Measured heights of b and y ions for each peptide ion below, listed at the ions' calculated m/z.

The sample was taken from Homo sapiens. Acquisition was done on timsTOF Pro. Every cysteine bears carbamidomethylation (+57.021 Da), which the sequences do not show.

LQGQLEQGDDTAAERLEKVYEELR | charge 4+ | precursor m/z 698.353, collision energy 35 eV
> [242.150,36] [b_2]
> [299.171,45] [b_3]
> [546.288,100] [y_4]
> [709.352,36] [y_5]
> [732.396,62] [y_11(2+)]
> [767.915,58] [y_12(2+)]
> [803.433,26] [y_13(2+)]
> [808.420,14] [y_6]
> [853.957,11] [y_14(2+)]
> [911.471,45] [y_15(2+)]
> [936.515,38] [y_7]
> [997.495,50] [y_17(2+)]
> [1061.524,58] [y_18(2+)]

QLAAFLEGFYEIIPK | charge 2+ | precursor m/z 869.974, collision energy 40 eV
> [313.187,70] [b_3]
> [384.224,48] [b_4]
> [531.293,52] [b_5]
> [599.376,38] [y_5]
> [644.377,31] [b_6]
> [762.440,45] [y_6]
> [773.419,32] [b_7]
> [830.441,50] [b_8]
> [966.529,39] [y_8]
> [977.509,56] [b_9]
> [1095.572,35] [y_9]
> [1208.656,100] [y_10]
> [1355.725,24] [y_11]
> [1426.762,16] [y_12]
> [1497.799,62] [y_13]

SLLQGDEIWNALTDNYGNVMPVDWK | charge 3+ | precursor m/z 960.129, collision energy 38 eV
> [314.207,93] [b_3]
> [333.192,70] [y_2]
> [448.219,55] [y_3]
> [644.340,69] [y_5]
> [775.381,91] [y_6]
> [856.441,100] [b_8]
> [861.911,69] [y_15(2+)]
> [988.492,75] [y_8]
> [1042.520,60] [b_9]
> [1045.514,44] [y_9]
> [1208.577,80] [y_10]
> [1322.620,60] [y_11]
> [1437.647,22] [y_12]

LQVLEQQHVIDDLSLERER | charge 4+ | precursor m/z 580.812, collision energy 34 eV
> [341.218,45] [b_3]
> [623.325,73] [y_10(2+)]
> [672.859,97] [y_11(2+)]
> [805.418,8] [y_13(2+)]
> [869.448,100] [y_14(2+)]
> [933.969,36] [y_15(2+)]
> [990.511,62] [y_16(2+)]
> [1344.712,32] [y_11]

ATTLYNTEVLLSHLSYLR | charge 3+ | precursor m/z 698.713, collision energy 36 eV
> [173.092,5] [b_2]
> [394.724,52] [y_6(2+)]
> [438.240,46] [y_7(2+)]
> [538.298,43] [y_4]
> [551.324,64] [y_9(2+)]
> [600.859,49] [y_10(2+)]
> [651.382,26] [y_5]
> [772.925,49] [y_13(2+)]
> [788.441,50] [y_6]
> [854.457,30] [y_14(2+)]
> [875.473,15] [y_7]
> [903.967,49] [b_16(2+)]
> [910.999,100] [y_15(2+)]
> [961.523,49] [y_16(2+)]
> [988.557,50] [y_8]
> [1101.641,35] [y_9]
> [1200.710,46] [y_10]

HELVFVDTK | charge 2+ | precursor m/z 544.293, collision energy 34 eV
> [267.109,100] [b_2]
> [363.187,34] [y_3]
> [380.193,81] [b_3]
> [479.261,46] [b_4]
> [609.324,16] [y_5]
> [626.330,30] [b_5]
> [821.477,6] [y_7]
> [840.425,27] [b_7]
> [950.519,46] [y_8]

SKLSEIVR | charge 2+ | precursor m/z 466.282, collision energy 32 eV
> [387.271,37] [y_3]
> [516.314,23] [y_4]
> [603.346,92] [y_5]
> [716.430,100] [y_6]
> [844.525,28] [y_7]

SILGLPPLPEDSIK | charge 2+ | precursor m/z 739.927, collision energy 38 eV
> [260.197,47] [y_2]
> [314.207,46] [b_3]
> [371.229,35] [b_4]
> [462.256,32] [y_4]
> [484.313,23] [b_5]
> [688.351,12] [y_6]
> [898.488,30] [y_8]
> [995.541,100] [y_9]
> [1108.625,29] [y_10]
> [1165.646,21] [y_11]
> [1278.730,8] [y_12]

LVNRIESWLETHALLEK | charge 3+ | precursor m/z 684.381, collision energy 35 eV
> [355.713,27] [y_6(2+)]
> [406.237,7] [y_7(2+)]
> [406.735,86] [b_7(2+)]
> [483.304,75] [b_4]
> [502.324,7] [y_4]
> [573.361,55] [y_5]
> [710.420,39] [y_6]
> [725.430,44] [b_6]
> [775.410,68] [b_13(2+)]
> [784.920,14] [y_13(2+)]
> [811.467,100] [y_7]
> [812.462,39] [b_7]
> [940.510,47] [y_8]
> [953.015,15] [b_16(2+)]
> [998.542,38] [b_8]
> [1053.594,41] [y_9]
> [1240.668,16] [b_10]